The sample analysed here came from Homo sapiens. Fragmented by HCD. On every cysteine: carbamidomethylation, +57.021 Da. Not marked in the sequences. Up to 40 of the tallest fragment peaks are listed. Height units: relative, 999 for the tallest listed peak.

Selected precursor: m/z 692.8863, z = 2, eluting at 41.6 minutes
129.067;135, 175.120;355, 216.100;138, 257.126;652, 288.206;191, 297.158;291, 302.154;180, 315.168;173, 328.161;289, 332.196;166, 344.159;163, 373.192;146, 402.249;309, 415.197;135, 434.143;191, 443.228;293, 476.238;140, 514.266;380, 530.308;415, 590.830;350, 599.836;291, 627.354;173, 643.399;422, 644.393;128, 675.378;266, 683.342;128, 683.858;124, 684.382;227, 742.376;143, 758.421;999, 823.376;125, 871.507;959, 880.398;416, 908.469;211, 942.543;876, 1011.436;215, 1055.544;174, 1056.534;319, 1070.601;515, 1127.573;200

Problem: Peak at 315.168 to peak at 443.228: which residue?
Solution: The gap is 128.060, which matches glutamine (Q), residue mass 128.059.

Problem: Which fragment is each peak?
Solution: 758.421 y6, 871.507 y7, 942.543 y8, 257.126 int QQ, 1070.601 y9, 643.399 y5, 530.308 y4, 514.266 b5, 175.120 y1, 590.830 y10-18^2, 402.249 y3, 443.228 b4, 599.836 y10^2, 297.158 b3-18, 328.161 int QQA, 288.206 y2, 627.354 b6, 315.168 b3, 344.159 int SQQ, 742.376 b7, 216.100 int SQ, 415.197 int SQQA

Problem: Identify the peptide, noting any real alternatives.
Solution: VSQQALDLQNLR
Certainty: confident, 99%

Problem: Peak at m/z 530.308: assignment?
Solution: m/z 530.308 is identified as y4, representing the last 4 residues (QNLR), charge 1+.

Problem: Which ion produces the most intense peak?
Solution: The peak at m/z 758.421 is the ion y6, which here means the last 6 residues (DLQNLR), charge 1+.

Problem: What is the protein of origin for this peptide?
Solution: Nuclear RNA export factor 2 (NXF2, Q9GZY0), residues 227 to 238 (shared; other genes: 1).